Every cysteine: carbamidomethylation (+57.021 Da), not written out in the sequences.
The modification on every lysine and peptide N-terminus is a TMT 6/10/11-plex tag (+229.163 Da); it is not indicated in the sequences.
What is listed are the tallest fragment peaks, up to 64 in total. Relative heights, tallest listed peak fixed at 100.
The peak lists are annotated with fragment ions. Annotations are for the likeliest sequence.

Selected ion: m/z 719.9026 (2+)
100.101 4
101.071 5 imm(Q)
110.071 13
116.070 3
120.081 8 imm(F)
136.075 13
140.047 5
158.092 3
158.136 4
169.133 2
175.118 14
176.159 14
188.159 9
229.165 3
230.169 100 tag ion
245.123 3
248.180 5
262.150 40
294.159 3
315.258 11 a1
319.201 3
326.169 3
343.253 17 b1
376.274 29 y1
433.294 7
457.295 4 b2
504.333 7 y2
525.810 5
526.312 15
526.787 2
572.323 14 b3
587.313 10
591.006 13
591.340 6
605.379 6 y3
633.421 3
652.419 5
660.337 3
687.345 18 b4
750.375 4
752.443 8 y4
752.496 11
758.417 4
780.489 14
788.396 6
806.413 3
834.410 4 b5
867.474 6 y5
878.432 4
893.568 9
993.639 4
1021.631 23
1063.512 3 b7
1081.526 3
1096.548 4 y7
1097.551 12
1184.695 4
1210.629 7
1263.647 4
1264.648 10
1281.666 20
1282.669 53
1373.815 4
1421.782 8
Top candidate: LNDDFTQK
Chance of being right: 99%
Alternative assignments: none
Precursor error: +2.6 ppm
Intensity explained: 37%
Observed mass: 1437.791 Da
Order taken from the database: none

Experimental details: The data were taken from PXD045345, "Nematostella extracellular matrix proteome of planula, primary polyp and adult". Sample origin: Nematostella vectensis. Conditions of this sample: material: decellularized mesoglea (extracellular matrix). Enzyme used for proteolysis: trypsin. Run on Q Exactive.